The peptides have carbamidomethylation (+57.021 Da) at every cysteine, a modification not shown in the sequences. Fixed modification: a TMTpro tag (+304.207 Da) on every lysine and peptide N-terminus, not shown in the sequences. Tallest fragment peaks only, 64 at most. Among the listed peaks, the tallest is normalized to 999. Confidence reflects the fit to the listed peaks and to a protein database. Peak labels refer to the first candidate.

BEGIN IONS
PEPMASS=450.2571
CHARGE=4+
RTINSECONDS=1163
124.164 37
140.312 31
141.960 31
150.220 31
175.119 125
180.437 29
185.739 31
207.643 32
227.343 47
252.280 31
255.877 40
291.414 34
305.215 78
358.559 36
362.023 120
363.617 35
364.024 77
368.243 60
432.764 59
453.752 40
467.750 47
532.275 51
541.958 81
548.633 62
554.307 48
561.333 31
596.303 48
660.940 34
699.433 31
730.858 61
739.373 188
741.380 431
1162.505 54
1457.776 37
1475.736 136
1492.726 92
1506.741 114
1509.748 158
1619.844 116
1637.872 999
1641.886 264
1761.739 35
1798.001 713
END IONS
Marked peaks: {"prec": 1798.001, "y1": 175.119, "tag ion": 305.215, "y3++": 368.243, "y4++": 432.764, "b6++": 532.275, "b7++": 596.303, "y6++": 554.307, "b5++": 467.750}
ID: TRENEEQKR [probable]
Mods: only the fixed ones
Formula: C62[13C]14H130N20[15N]4O25
Calculated monoisotopic mass: 1796.9990 Da
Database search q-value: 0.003
Protein: Glutamate dehydrogenase 1, mitochondrial (Glud1, P10860)
Protein's organism: Rattus norvegicus
Stretches of unproven order: T1-E3, N4-E5

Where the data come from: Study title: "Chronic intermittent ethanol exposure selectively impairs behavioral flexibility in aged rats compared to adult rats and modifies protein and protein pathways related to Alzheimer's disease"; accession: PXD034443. Organism: Rattus norvegicus. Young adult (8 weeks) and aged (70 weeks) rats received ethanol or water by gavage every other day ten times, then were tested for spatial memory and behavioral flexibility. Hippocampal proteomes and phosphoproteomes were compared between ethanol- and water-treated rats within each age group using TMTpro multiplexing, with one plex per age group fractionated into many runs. Digestion was done with trypsin. Which instrument? Q Exactive HF.